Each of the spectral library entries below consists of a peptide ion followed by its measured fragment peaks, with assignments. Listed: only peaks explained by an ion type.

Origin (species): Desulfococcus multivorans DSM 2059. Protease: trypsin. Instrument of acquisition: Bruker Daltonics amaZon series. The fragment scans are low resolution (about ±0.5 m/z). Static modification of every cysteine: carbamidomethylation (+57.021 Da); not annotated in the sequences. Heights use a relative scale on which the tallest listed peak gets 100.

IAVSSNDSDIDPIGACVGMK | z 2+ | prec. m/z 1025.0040
335.20 6 y3
434.21 6 y4
440.21 4 b5-H2O
594.28 17 y5
665.31 4 y6
722.34 51 y7
883.88 10 y17++
889.36 15 b9
932.53 70 y9
984.49 18 b10-H2O
1002.50 38 b10
1015.92 33 precursor-H2O++
1047.53 44 y10
1099.58 14 b11-H2O
1117.54 100 b11
1160.63 20 y11
1327.76 35 b13
1328.72 11 b13 13C
1362.67 5 y13
1455.73 17 b15
1597.81 6 b16-H2O
1615.84 5 b16
1714.95 6 b17
Certainty: 0.99